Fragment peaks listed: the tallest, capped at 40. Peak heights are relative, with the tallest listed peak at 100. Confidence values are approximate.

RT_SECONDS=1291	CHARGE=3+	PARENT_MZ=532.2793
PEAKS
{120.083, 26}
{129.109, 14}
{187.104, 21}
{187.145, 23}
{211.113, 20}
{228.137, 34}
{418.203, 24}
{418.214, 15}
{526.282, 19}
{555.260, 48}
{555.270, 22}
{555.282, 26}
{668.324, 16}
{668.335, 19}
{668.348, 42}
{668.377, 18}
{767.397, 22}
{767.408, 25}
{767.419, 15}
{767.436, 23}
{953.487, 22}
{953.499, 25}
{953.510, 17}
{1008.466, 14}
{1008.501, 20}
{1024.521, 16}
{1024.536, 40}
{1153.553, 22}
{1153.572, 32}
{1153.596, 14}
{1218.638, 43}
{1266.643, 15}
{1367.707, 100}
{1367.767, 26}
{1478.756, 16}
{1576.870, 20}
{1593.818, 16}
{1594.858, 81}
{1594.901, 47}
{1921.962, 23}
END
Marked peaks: 418.203 is y4, 555.260 is y5 +H, 668.348 is y6 +I, 767.419 is y7 +V, 953.499 is y8 +W, 1024.536 is y9 +A, 1153.572 is y10 +E, 1266.643 is y11 +L, 1367.707 is y12 +T, 228.137 is b2 +VQ, 1478.756 is y13-NH3, 526.282 is precursor-H2O^3
Candidate peptides:
* VQTLEAWVIHGGRE [99%]
Mods: none | Theoretical neutral mass: 1593.8263 Da | Intensity explained: 38% | Source protein: ADP-ribosyl cyclase/cyclic ADP-ribose hydrolase 1 (CD38, P28907) | Residues: 235-248 | Organism: Homo sapiens | Order not fixed by the main ion series: V1-Q2, G11-E14

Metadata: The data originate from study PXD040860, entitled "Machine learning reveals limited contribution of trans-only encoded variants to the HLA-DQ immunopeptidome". organism=Homo sapiens. Conditions of this sample: run type: fraction series; strain: IHW09072; material: HLA-homozygous B lymphoblastoid cells; medium: RPMI with 15% fetal bovine serum and sodium pyruvate; extract: HLA-DQ-bound peptides (SPVL3 antibody affinity eluate); fraction: RP-HPLC fraction 23. The peptides were measured without protease digestion. Instrument | TripleTOF 5600.